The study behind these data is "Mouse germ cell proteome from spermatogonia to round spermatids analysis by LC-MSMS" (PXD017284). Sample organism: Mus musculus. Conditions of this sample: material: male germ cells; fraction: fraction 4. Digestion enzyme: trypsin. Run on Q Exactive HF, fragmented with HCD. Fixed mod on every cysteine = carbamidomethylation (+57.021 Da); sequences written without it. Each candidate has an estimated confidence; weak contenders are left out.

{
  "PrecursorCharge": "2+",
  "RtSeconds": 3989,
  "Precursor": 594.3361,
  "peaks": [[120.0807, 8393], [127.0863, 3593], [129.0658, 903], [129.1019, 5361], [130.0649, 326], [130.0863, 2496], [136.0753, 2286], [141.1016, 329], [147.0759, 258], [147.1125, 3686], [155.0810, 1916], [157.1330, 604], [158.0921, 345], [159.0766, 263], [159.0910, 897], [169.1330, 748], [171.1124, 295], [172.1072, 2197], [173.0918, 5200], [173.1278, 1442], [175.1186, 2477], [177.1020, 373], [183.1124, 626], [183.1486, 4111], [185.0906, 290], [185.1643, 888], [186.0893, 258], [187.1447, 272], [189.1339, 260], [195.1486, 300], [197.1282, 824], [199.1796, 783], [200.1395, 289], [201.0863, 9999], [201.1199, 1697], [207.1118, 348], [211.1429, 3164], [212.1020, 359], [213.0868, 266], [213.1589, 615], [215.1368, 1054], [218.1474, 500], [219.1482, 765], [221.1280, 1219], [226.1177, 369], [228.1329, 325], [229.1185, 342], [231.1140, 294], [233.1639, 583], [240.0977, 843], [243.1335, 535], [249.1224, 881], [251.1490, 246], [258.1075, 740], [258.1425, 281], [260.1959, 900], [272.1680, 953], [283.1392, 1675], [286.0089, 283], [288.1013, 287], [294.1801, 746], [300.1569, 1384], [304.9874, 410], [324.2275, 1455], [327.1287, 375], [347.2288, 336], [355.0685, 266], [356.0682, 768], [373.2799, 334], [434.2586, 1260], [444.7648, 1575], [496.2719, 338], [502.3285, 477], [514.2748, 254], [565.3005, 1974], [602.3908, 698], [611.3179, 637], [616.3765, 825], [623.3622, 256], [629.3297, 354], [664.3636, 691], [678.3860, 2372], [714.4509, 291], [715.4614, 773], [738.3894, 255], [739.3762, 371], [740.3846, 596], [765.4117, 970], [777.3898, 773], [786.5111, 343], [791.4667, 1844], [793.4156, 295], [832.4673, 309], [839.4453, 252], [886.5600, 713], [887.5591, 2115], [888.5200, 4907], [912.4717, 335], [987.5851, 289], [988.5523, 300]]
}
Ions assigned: y1 +K 147.1125 | y2 +I 260.1959 | y3 +S 347.2288 | y4 +S 434.2586 | y5 +M 565.3005 | y6 +I 678.3860 | y7 +L 791.4667 | y8 +P 888.5200 | y8 2+ 444.7648 | y9 +V 987.5851 | b2 +AE 201.0863 | b3 +V 300.1569 | y1-H2O 129.1019 | y1-NH3 130.0863 | a2 173.0918 | int(PLI) 324.2275 | int(PLIMSS) 629.3297
Matches:
* AEVPLIMSSIK (99%)
Modifications: none
Calculated mass: 1186.6631 Da
Precursor error: -4.6 ppm
Cleavages seen: 9 of 10
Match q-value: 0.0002
From protein: Protein N-terminal asparagine amidohydrolase (Ntan1, Q64311)
Residues: 100-110